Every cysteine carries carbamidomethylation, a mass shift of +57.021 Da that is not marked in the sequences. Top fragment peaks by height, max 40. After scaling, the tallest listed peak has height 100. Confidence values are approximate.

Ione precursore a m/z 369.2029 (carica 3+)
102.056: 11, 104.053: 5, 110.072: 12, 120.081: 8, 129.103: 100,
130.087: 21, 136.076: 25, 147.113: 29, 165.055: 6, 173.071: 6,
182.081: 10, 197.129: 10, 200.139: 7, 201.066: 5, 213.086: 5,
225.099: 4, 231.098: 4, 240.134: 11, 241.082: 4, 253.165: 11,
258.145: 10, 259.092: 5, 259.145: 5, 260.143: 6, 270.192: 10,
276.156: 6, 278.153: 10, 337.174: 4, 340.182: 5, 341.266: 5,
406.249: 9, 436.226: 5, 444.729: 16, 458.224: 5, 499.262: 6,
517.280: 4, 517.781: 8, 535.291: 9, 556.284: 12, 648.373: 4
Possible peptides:
  AKEELEKMK, 0.99
Modifications: none
Molecular formula: C47H84N12O16S
Theoretical neutral mass: 1104.5849 Da
Bonds covered: 7 of 8
Taxon: Homo sapiens
Measured neutral mass: 1104.587 Da
Residues whose order the peaks leave open: none
Peak labels:
- y1, 147.113
- y2, 278.153
- y3, 406.249
- y4, 535.291
- y5, 648.373
- y8++, 517.781
- b2, 200.139
- b4, 458.224
- y1-H2O, 129.103
- y1-NH3, 130.087
- y2-H2O, 260.143
- y4-H2O, 517.280
- y4-H2O++, 259.145
- y7-H2O++, 444.729
- imm. E, 102.056
- imm. M, 104.053

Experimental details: Sample source (organism): Homo sapiens. Experimental condition: method: Q Exactive, LC-MS/MS. Cleaved with trypsin. The peptide ions were fragmented by HCD.